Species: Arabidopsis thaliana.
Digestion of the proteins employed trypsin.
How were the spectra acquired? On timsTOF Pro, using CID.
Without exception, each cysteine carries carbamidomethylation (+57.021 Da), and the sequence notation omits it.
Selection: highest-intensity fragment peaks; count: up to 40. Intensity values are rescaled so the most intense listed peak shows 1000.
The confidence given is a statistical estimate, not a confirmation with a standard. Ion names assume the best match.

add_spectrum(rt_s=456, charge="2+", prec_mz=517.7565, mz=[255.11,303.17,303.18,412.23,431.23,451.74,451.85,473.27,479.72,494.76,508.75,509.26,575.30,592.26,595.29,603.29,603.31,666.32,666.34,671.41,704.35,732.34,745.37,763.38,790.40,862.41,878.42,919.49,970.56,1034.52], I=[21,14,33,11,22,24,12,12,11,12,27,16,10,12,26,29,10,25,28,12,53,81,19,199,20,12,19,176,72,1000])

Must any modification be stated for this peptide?
None to report.

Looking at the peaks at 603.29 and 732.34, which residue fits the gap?
The spacing comes out at 129.05. That corresponds to glutamate (E), residue mass 129.04.

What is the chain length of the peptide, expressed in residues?
Peptide length = 8 residues.

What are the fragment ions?
303.18 [y(2) +QR], 595.29 [y(4) +YE], 666.32 [y(5) +A], 763.38 [y(6) +P], 919.49 [y(7) +R], 603.29 [b(5)], 732.34 [b(6) +E], 745.37 [y(6)-H2O], 451.74 [y(7)-NH3²⁺], 255.11 [b(2)-NH3], 575.30 [a(5)], 704.35 [a(6)], 508.75 [precursor-H2O²⁺], 1034.52 [precursor]

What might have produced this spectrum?
DRPAYEQR
Probability: 99%

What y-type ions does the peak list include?
y2, y4, y5, y6 and y7.

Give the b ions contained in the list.
b5 and b6.